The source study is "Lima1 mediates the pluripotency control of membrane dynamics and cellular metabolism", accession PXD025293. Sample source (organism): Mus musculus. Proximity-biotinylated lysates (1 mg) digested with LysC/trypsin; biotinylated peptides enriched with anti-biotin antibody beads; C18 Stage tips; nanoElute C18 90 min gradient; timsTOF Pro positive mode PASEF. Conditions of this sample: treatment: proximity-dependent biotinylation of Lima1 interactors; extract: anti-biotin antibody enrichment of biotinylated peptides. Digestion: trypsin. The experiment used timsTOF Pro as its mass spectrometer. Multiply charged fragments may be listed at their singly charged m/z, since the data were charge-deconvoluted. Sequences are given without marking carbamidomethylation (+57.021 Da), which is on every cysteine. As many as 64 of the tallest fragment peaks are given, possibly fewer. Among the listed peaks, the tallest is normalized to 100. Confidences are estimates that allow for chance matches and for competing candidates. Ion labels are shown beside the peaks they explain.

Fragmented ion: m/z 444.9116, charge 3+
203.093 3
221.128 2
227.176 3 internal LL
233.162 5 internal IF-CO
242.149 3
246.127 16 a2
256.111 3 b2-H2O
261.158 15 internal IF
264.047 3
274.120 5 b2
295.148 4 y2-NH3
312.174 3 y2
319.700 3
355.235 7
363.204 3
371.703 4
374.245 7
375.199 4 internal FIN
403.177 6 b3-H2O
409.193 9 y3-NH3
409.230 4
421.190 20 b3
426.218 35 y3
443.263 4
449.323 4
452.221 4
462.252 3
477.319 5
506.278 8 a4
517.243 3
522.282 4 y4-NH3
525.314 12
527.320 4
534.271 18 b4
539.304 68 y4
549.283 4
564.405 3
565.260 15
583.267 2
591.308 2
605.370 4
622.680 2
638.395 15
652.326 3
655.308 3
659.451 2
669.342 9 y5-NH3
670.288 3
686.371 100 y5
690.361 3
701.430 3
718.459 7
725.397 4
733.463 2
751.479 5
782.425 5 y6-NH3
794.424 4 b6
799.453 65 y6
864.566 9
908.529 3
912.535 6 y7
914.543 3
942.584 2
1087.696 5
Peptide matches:
1) CIFLLFINHR, 99%
Modified residues: only the fixed ones | Chemical formula: C63H97N17O13S | Theoretical neutral mass: 1331.7172 Da | Precursor mass error: -3.2 ppm | Backbone bonds with an ion: 7 of 9